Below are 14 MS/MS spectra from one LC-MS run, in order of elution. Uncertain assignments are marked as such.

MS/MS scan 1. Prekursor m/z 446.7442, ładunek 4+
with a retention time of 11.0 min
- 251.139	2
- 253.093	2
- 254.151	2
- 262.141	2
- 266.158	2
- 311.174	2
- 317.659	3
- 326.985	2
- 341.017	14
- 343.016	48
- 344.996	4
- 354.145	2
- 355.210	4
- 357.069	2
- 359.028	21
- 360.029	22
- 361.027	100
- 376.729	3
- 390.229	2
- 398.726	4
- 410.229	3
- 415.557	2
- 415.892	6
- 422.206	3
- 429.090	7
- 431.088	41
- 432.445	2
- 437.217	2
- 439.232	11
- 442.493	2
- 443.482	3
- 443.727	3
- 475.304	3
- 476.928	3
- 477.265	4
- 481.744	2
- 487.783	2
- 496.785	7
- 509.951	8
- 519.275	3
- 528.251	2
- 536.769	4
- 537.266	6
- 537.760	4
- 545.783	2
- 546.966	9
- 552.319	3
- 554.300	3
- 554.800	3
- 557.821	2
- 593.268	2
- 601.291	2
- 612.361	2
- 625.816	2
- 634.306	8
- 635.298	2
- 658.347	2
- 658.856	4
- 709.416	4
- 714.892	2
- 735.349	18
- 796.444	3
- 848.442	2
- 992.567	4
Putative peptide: GAQVIAHDPVSPHTAKR
Conf.: 90%
Precursor error: -0.7 ppm | Share of listed intensity explained: 16% | Bond coverage: 10 of 16 | Residues the ladder does not order: G1-Q3, P9-V10, T14-R17
Fragment assignments: 355.210 (y6++) | 398.726 (y7++) | 415.557 (y11+++) | 439.232 (y12+++) | 442.493 (prec-NH3++++) | 475.304 (y4) | 476.928 (y13+++) | 477.265 (y13+++ isotope) | 487.783 (y9-H2O++) | 496.785 (y9++) | 509.951 (y14+++) | 545.783 (y10-NH3++) | 554.300 (y10++) | 554.800 (y10++ isotope) | 612.361 (y5) | 658.347 (y12++) | 709.416 (y6) | 714.892 (y13++) | 796.444 (y7) | 992.567 (y9)

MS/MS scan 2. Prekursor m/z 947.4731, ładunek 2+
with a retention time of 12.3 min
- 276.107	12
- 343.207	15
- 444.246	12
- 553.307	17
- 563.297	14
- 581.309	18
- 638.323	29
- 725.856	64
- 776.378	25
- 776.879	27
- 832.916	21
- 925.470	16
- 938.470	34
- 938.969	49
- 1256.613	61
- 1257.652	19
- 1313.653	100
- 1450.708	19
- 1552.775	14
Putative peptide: TQLTHGPSGTVNQTEAPR
Conf.: 90%
Precursor error: -1.3 ppm | Share of listed intensity explained: 89% | Bond coverage: 5 of 17 | Residues the ladder does not order: T1-Q2, L3-T4, P7-E15, A16-R18
Fragment assignments: 343.207 (y3) | 444.246 (b4) | 553.307 (a5) | 563.297 (b5-H2O) | 581.309 (b5) | 638.323 (b6) | 725.856 (y14++) | 776.378 (b15++) | 776.879 (b15++ isotope) | 832.916 (y16++) | 938.470 (prec-H2O++) | 938.969 (prec-NH3++) | 1256.613 (y12) | 1313.653 (y13) | 1450.708 (y14)

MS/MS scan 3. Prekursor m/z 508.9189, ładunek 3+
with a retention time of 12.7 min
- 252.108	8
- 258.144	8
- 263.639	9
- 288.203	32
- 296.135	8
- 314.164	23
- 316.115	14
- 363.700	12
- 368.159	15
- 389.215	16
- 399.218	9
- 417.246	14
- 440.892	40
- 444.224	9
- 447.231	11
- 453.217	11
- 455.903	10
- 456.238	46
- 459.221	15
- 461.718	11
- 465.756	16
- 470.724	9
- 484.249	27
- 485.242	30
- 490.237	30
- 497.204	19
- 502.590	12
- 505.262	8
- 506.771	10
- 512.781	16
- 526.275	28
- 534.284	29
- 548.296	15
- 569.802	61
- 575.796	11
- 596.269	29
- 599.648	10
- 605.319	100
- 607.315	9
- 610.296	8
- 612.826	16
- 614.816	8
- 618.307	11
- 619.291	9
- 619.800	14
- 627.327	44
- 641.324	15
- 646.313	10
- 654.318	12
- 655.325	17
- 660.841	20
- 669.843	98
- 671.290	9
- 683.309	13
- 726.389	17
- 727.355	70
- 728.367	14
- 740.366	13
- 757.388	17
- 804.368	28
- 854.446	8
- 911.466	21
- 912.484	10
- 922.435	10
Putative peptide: ADEAAHLREDEIR
Conf.: 99%
Precursor error: +1.3 ppm | Share of listed intensity explained: 38% | Bond coverage: 8 of 12 | Residues the ladder does not order: L7-D10, I12-R13
Fragment assignments: 288.203 (y2) | 316.115 (b3) | 417.246 (y3) | 465.756 (y7++) | 485.242 (y12+++) | 534.284 (y8++) | 569.802 (y9++) | 605.319 (y10++) | 660.841 (y11-H2O++) | 669.843 (y11++) | 727.355 (y12++) | 912.484 (y7-H2O)

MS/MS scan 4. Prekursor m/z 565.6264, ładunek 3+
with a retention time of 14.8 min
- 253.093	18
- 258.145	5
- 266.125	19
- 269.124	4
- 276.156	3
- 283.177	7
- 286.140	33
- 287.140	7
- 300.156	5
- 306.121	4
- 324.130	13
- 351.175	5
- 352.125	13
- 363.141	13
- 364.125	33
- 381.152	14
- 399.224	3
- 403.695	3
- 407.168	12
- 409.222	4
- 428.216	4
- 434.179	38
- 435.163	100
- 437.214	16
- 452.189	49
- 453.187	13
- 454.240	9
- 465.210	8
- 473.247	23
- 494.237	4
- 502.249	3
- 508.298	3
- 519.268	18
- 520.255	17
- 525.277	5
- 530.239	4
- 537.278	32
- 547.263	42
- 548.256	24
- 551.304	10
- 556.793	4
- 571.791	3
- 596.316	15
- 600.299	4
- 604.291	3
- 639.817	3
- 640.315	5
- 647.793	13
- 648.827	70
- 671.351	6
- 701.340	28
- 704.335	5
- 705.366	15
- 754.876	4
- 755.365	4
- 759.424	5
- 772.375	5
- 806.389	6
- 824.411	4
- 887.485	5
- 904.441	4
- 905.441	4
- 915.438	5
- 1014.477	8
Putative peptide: GEVLPGKGGQAPMPSNR
Conf.: 99%
Precursor error: +0.2 ppm | Share of listed intensity explained: 26% | Bond coverage: 9 of 16 | Residues the ladder does not order: G1-V3, G8-Q10, P14-R17
Fragment assignments: 258.145 (a3) | 283.177 (PGK internal) | 286.140 (b3) | 351.175 (y6++) | 399.224 (b4) | 473.247 (y4) | 525.277 (PGKGGQ internal) | 571.791 (y11++) | 600.299 (y12++) | 604.291 (y5) | 639.817 (y13-H2O++) | 640.315 (y13-NH3++) | 648.827 (y13++) | 701.340 (y6) | 705.366 (y14++) | 772.375 (y7) | 1014.477 (y10)

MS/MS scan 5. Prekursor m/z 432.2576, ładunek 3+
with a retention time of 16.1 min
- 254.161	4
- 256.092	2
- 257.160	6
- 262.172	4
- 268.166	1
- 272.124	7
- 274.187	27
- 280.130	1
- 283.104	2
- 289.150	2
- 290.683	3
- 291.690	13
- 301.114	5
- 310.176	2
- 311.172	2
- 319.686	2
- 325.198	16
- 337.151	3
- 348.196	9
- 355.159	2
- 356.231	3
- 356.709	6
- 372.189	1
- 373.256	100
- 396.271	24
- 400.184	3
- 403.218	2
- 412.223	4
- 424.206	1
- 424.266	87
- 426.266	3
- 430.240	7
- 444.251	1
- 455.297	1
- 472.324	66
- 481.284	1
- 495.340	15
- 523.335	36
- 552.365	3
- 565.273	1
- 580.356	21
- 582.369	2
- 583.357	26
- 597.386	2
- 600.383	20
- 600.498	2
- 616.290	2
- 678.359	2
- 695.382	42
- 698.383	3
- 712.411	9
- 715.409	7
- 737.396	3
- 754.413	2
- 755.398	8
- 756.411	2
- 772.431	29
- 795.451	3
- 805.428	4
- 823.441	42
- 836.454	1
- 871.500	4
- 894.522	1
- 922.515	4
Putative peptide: RPAVVGDQVVVR
Conf.: 99%
Precursor error: -0.6 ppm | Share of listed intensity explained: 89% | Bond coverage: 9 of 11 | Residues the ladder does not order: R1-P2, V11-R12
Fragment assignments: 254.161 (b2) | 257.160 (y2-NH3) | 262.172 (b5++) | 268.166 (PAV internal) | 272.124 (VGD internal) | 274.187 (y2) | 290.683 (b6++) | 301.114 (GDQ internal) | 325.198 (b3) | 348.196 (b7++) | 356.231 (y3-NH3) | 373.256 (y3) | 396.271 (a4) | 400.184 (VGDQ internal) | 403.218 (b8-H2O++) | 412.223 (b8++) | 424.266 (b4) | 455.297 (y4-NH3) | 472.324 (y4) | 495.340 (a5) | 523.335 (b5) | 552.365 (a6) | 580.356 (b6) | 583.357 (y5-NH3) | 600.383 (y5) | 678.359 (b7-NH3) | 695.382 (b7) | 698.383 (y6-NH3) | 715.409 (y6) | 755.398 (y7-NH3) | 772.431 (y7) | 795.451 (a8) | 805.428 (b8-H2O) | 823.441 (b8) | 871.500 (y8) | 922.515 (b9)

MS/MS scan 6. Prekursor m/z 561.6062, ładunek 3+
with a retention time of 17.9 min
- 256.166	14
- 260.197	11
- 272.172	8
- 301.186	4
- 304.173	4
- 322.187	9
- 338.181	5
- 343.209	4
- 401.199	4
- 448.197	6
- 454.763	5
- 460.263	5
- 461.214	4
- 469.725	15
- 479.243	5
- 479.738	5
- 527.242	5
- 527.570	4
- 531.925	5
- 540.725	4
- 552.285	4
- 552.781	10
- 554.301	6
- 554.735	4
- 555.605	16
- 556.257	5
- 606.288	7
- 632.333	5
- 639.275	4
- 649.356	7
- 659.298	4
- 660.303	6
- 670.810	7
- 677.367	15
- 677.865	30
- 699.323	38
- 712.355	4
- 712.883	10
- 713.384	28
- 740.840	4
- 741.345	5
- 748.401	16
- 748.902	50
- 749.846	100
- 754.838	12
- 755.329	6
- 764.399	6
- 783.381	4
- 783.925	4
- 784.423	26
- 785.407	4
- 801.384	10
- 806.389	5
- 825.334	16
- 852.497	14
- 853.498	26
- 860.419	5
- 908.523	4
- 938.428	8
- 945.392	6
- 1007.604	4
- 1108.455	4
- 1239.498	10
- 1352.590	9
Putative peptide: ALTGEEQERDYMLK
Conf.: 99%
Precursor error: -0.8 ppm | Share of listed intensity explained: 30% | Bond coverage: 7 of 13 | Residues the ladder does not order: E6-D10, Y11-M12, L13-K14
Fragment assignments: 260.197 (y2) | 554.301 (y4) | 555.605 (prec-H2O+++) | 556.257 (b10-H2O++) | 606.288 (y9++) | 670.810 (y10++) | 699.323 (y11++) | 740.840 (y12-H2O++) | 741.345 (y12-H2O++ isotope) | 749.846 (y12++) | 806.389 (y13++)

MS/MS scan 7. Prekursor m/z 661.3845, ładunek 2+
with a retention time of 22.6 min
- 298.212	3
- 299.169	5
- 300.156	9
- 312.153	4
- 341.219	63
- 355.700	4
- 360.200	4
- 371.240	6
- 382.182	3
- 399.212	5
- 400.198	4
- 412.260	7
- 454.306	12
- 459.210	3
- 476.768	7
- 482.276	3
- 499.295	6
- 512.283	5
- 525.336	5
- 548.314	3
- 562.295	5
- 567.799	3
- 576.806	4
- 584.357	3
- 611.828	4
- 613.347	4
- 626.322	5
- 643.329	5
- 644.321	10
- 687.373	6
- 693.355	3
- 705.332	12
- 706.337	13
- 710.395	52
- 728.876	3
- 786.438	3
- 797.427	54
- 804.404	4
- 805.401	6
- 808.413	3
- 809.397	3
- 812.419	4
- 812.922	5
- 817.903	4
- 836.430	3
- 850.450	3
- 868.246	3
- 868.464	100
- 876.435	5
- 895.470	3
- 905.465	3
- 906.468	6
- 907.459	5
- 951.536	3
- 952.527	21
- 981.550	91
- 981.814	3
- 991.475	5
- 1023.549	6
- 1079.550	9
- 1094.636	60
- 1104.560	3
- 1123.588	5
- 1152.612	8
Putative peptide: NIIIASPNGAPVR
Conf.: 99%
Precursor error: +2.3 ppm | Share of listed intensity explained: 66% | Bond coverage: 8 of 12 | Residues the ladder does not order: N1-I2, G9-A10, P11-R13
Fragment assignments: 298.212 (IIA internal) | 341.219 (b3) | 355.700 (y7++) | 371.240 (y3) | 399.212 (y8++) | 454.306 (b4) | 482.276 (y5-NH3) | 499.295 (y5) | 525.336 (b5) | 613.347 (y6) | 693.355 (y7-NH3) | 710.395 (y7) | 797.427 (y8) | 850.450 (y9-H2O) | 868.464 (y9) | 951.536 (b10) | 981.550 (y10) | 1094.636 (y11)

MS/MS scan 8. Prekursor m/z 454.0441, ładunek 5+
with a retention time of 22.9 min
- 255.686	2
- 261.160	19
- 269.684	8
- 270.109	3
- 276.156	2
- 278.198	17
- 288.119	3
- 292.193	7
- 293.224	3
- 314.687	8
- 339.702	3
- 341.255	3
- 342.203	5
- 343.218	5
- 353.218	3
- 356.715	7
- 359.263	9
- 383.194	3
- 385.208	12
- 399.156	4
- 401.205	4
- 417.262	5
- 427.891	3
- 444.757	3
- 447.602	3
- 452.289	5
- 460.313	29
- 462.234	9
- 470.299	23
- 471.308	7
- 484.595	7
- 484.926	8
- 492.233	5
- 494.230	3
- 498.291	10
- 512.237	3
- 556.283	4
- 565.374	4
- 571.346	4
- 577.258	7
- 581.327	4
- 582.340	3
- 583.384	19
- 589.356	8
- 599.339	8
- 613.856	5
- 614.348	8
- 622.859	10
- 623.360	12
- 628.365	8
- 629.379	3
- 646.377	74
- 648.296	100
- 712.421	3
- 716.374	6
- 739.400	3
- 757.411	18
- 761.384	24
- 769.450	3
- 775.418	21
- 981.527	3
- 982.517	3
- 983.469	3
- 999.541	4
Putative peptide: IRFPSDVGLGIKPVSHEGSDR
Conf.: 90%
Precursor error: -1.1 ppm | Share of listed intensity explained: 6% | Bond coverage: 6 of 20 | Residues the ladder does not order: I1-F3, P4-D6, G8-L9, G10-I11, P13-R21
Fragment assignments: 417.262 (b3) | 427.891 (y12+++) | 484.595 (y14+++) | 484.926 (y14+++ isotope) | 492.233 (y9++) | 556.283 (y10++) | 716.374 (b6)
Another precursor seems to contribute: LKVELEGETIVK, 3+, precursor 453.27. Ions: 341.255 (b3) | 460.313 (y4) | 470.299 (b4) | 583.384 (b5) | 589.356 (y5) | 646.377 (y6) | 769.450 (b7) | 775.418 (y7) | 999.541 (b9)

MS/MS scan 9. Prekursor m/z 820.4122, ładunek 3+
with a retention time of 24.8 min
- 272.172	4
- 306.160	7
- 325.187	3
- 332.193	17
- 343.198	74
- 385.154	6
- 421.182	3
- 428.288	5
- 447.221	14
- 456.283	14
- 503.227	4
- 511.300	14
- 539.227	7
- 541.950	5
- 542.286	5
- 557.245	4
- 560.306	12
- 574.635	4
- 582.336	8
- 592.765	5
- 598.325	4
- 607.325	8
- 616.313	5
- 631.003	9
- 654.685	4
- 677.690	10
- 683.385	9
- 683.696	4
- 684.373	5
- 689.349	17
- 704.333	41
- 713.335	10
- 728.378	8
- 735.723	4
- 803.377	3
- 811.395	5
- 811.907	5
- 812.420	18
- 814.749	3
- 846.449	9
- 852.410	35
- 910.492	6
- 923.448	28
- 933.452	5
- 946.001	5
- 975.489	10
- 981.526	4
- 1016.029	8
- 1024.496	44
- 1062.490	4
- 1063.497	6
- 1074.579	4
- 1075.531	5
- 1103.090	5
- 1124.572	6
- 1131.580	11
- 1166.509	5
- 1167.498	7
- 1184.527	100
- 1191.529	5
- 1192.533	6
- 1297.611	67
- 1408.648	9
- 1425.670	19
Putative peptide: IRQPIESANDIHNAFDGITYGK
Conf.: 60%
Fragment assignments: 814.749 (prec-NH3+++) | 1124.572 (b10)
Another precursor seems to contribute: RGQGPETTIVHHAAPAPVAASVGVEYTAPAAPR, 4+, precursor 820.43. Ions: 272.172 (y2) | 511.300 (y5) | 582.336 (y6) | 683.385 (y7) | 846.449 (y8) | 975.489 (y9) | 1131.580 (y11)

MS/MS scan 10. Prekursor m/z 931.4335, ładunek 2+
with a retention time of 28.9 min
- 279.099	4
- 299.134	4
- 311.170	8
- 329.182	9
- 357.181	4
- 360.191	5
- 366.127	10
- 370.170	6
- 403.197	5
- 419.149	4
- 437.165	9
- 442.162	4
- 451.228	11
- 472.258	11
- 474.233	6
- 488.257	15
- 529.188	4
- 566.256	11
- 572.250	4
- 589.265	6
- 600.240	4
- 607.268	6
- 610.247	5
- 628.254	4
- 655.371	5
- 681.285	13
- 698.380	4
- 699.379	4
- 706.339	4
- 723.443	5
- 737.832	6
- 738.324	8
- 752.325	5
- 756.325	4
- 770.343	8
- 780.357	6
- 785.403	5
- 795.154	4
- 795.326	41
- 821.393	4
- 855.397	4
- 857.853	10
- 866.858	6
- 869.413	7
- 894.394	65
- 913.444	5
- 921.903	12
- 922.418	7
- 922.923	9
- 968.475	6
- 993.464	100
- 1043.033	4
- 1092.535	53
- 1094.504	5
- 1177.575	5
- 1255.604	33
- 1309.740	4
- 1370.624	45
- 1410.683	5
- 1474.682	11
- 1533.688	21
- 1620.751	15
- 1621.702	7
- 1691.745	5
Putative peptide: GIASYDYVVVNDDFER
Conf.: 99%
Precursor error: -0.3 ppm | Share of listed intensity explained: 69% | Bond coverage: 11 of 15 | Residues the ladder does not order: G1-I2, A3-S4, F14-R16
Fragment assignments: 279.099 (YD internal) | 311.170 (b4-H2O) | 329.182 (b4) | 366.127 (SYD internal) | 437.165 (ASYD internal) | 442.162 (YDY internal) | 451.228 (y3) | 474.233 (b5-H2O) | 566.256 (y4) | 589.265 (b6-H2O) | 607.268 (b6) | 681.285 (y5) | 752.325 (b7-H2O) | 770.343 (b7) | 795.326 (y6) | 869.413 (b8) | 894.394 (y7) | 922.418 (prec-H2O++) | 922.923 (prec-NH3++) | 968.475 (b9) | 993.464 (y8) | 1092.535 (y9) | 1255.604 (y10) | 1370.624 (y11) | 1533.688 (y12) | 1691.745 (y14)

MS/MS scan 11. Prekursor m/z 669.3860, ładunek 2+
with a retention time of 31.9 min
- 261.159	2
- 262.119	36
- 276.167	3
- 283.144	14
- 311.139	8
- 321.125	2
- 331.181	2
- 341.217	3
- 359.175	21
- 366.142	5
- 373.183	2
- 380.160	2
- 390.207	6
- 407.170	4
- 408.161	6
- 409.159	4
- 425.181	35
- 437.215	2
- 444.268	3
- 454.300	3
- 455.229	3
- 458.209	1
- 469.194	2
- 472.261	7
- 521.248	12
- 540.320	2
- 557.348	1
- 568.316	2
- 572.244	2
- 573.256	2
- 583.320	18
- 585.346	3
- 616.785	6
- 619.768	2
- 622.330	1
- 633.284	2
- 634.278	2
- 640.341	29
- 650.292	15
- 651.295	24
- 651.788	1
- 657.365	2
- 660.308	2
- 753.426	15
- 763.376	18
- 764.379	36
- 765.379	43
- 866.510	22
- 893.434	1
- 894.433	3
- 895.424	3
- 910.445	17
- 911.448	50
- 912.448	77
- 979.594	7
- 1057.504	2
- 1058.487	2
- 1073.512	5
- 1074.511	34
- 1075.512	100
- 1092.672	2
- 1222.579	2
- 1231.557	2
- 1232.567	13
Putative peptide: MNLILLGPPNAGK
Conf.: 99%
Precursor error: +2.8 ppm | Share of listed intensity explained: 17% | Bond coverage: 6 of 12 | Residues the ladder does not order: M1-N2, P8-K13
Fragment assignments: 331.181 (a3) | 359.175 (b3) | 455.229 (b4-NH3) | 472.261 (b4) | 557.348 (a5) | 568.316 (b5-NH3) | 583.320 (y6) | 585.346 (b5) | 640.341 (y7) | 753.426 (y8) | 866.510 (y9) | 979.594 (y10) | 1092.672 (y11)
Another precursor seems to contribute: NFYFLEMNTR, 2+, precursor 667.81. Ions: 262.119 (b2) | 276.167 (y2) | 390.207 (y3) | 425.181 (b3) | 521.248 (y4) | 650.292 (y5) | 763.376 (y6) | 910.445 (y7) | 1073.512 (y8)

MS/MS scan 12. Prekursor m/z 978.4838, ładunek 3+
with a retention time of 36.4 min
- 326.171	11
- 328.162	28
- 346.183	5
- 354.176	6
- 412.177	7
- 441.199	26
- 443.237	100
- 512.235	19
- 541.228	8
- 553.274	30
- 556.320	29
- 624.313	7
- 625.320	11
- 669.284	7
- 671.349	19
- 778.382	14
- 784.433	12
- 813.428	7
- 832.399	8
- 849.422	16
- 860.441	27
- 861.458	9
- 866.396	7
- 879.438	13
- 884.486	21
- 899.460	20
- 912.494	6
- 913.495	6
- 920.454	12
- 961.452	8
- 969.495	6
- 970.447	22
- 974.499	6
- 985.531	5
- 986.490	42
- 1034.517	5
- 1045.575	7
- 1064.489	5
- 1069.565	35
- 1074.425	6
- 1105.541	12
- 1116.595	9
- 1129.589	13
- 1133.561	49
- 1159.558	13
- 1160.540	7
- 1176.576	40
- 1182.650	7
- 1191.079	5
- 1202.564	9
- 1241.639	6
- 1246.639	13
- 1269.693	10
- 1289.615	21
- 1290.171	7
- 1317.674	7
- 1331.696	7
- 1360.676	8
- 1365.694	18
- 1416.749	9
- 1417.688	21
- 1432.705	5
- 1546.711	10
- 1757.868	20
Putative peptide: AQQPQPQAANAAPLDDALFSDLDLPGNR
Conf.: 99%
Precursor error: -0.7 ppm | Share of listed intensity explained: 61% | Bond coverage: 18 of 27 | Residues the ladder does not order: A1-Q3, P4-Q5, P6-Q7, N10-A11, P13-D15, G26-R28
Fragment assignments: 326.171 (PLD internal) | 328.162 (b3) | 346.183 (y3) | 354.176 (QQP internal) | 441.199 (PLDD internal) | 443.237 (y4) | 512.235 (PLDDA internal) | 553.274 (b5) | 556.320 (y5) | 625.320 (PLDDAL internal) | 671.349 (y6) | 778.382 (b7) | 784.433 (y7) | 832.399 (b8-NH3) | 849.422 (b8) | 879.438 (y16++) | 899.460 (y8) | 920.454 (b9) | 986.490 (y9) | 1105.541 (b11) | 1133.561 (y10) | 1159.558 (b12-NH3) | 1176.576 (b12) | 1191.079 (y23++) | 1246.639 (y11) | 1317.674 (y12) | 1432.705 (y13) | 1757.868 (y16)

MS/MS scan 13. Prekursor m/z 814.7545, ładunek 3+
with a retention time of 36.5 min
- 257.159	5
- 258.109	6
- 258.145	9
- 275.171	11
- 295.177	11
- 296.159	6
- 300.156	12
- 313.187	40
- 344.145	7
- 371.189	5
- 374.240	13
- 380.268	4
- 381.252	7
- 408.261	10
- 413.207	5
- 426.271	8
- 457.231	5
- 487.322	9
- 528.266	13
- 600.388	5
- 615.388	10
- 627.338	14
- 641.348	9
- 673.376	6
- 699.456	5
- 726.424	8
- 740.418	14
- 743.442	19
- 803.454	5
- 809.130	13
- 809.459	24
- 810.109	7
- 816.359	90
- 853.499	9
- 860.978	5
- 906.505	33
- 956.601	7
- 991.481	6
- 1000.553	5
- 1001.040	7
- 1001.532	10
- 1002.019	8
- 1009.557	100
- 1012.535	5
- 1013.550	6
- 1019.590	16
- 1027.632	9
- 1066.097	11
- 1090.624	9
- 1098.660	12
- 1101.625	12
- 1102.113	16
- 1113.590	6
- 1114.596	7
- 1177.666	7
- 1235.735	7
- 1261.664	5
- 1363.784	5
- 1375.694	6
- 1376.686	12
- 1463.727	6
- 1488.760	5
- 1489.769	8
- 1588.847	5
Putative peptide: ALDAAQADVVIDFTSAELSVAHAK
Conf.: 90%
Precursor error: -0.9 ppm | Share of listed intensity explained: 7% | Bond coverage: 6 of 23 | Residues the ladder does not order: A1-D3, A5-V10, D12-F13, S15-K24
Fragment assignments: 300.156 (b3) | 371.189 (b4) | 1012.535 (y10) | 1113.590 (y11) | 1114.596 (y11 isotope) | 1375.694 (y13) | 1488.760 (y14) | 1489.769 (y14 isotope)
Another precursor seems to contribute: QLAIPTVDLEQHAASAVVLQALR, 3+, precursor 815.12. Ions: 313.187 (b3) | 426.271 (b4) | 1098.660 (y11) | 1363.784 (y13)

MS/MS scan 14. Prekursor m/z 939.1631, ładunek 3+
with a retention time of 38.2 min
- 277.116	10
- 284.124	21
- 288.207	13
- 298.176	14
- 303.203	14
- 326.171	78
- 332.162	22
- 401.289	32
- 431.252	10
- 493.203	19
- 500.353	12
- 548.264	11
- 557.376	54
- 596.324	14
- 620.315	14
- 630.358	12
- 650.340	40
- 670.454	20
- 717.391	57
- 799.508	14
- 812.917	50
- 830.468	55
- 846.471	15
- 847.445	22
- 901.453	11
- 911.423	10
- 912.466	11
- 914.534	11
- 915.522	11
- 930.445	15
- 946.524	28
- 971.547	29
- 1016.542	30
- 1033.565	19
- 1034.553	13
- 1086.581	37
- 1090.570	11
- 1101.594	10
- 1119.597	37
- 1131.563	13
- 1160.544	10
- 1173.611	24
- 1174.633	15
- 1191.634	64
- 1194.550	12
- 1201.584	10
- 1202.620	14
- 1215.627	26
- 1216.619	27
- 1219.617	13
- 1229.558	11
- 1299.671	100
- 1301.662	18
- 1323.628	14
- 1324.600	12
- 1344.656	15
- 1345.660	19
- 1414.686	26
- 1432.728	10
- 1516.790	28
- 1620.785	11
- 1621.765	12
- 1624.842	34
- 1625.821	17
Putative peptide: SPLPGPVAQVSGTPLDPDAWLSQAQGVK
Conf.: 90%
Precursor error: +4.4 ppm | Share of listed intensity explained: 50% | Bond coverage: 13 of 27 | Residues the ladder does not order: S1-L3, P4-V10, P14-L15, D18-A19, Q23-Q25, G26-K28
Fragment assignments: 284.124 (PDA internal) | 298.176 (b3) | 303.203 (y3) | 326.171 (PLD internal) | 630.358 (y6) | 650.340 (y12++) | 717.391 (y7) | 812.917 (y15++) | 830.468 (y8) | 946.524 (b10) | 1016.542 (y9) | 1033.565 (b11) | 1090.570 (b12) | 1173.611 (b13-H2O) | 1174.633 (b13-NH3) | 1191.634 (b13) | 1202.620 (y11) | 1299.671 (y12) | 1414.686 (y13) | 1516.790 (b16) | 1624.842 (y15)

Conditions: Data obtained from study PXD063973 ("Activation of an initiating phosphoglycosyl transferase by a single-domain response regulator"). Origin (species): Myxococcus xanthus DK 1622. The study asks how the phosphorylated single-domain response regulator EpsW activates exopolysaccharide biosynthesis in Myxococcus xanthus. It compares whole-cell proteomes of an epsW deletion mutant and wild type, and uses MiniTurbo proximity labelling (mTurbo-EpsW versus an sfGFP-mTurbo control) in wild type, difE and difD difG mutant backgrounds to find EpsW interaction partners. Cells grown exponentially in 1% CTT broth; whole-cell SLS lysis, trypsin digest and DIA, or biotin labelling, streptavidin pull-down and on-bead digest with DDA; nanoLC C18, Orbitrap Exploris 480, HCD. Recorded for this sample: strain: DK1622 background; material: cells. The digestion used trypsin. MS2 spectra: HCD, acquired on Orbitrap Exploris 480.